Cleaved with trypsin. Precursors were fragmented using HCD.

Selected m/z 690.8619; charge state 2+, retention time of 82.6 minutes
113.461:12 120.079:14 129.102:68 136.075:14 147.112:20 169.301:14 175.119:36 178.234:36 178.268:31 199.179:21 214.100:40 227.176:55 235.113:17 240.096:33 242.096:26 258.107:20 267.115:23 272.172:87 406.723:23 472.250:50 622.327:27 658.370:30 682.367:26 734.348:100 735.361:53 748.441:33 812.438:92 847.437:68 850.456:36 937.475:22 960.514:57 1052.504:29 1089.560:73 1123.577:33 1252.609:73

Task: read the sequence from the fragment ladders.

Neutral precursor mass: 1379.709 Da, from m/z 690.8619 at charge 2+.

The y-ion series, read from the C-terminus, with a start of 19.018 (water plus a proton):
y1 175.119: +156.101 = R
y2 272.172: +97.053 = P
y4 472.250: +200.078 = a gap, perhaps A + E, or C + P
y6 734.348: +262.098 = a gap, perhaps D + F, or M + M
y7 847.437: +113.089 = L/I
y8 960.514: +113.077 = L/I
y9 1089.560: +129.046 = E
y10 1252.609: +163.049 = Y
Gap between the last y ion and the whole peptide (MH+): 128.11 = K

These singly charged ions give only part of the sequence: KYELL[262.098][200.078]PR. Any L could be I.

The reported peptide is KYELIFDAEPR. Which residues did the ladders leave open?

262.098 = FD (calculated 262.095)
200.078 = AE (calculated 200.080)
Peptide mass: 1379.709 Da (calculated).

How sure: almost certain, 99%
Interpreted peaks: 175.119: y1; 272.172: y2; 472.250: y4; 734.348: y6; 847.437: y7; 960.514: y8; 1089.560: y9; 1252.609: y10; 199.179: int(LI-CO); 227.176: int(LI); 120.079: imm. F; 136.075: imm. Y